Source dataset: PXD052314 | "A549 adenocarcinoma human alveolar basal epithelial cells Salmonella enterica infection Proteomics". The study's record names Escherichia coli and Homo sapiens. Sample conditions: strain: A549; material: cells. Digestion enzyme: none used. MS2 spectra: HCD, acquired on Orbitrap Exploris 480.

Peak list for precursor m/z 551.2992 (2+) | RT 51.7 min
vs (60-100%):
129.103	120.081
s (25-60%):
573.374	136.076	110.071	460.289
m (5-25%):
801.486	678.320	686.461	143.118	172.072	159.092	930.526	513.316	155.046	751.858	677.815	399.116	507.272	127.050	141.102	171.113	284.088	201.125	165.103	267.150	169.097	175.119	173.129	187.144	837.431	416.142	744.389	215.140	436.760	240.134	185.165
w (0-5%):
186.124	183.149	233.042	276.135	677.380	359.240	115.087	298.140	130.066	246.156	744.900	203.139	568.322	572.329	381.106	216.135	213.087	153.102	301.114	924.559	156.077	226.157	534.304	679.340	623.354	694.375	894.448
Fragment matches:
- 573.374: y5
- 460.289: y4
- 801.486: y7
- 686.461: y6
- 172.072: b2
- 930.526: y8
- 155.046: b2-NH3
- 399.116: b4-NH3
- 284.088: b3-NH3
- 416.142: b4
- 359.240: y3
- 246.156: y2
- 301.114: b3
Match: GNEDIITLRA, probability 99%
Molecular formula: C46H80N14O17; Theoretical neutral mass: 1100.5826 Da; Precursor mass error: +1.1 ppm; Share of listed intensity explained: 27%; Cleavages seen: 7 of 9; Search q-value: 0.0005; Source protein: Proliferating cell nuclear antigen (PCNA, P12004); Protein positions: 83-92; Neutral mass: 1100.584 Da; Order not shown by the fragments: G1-N2, R9-A10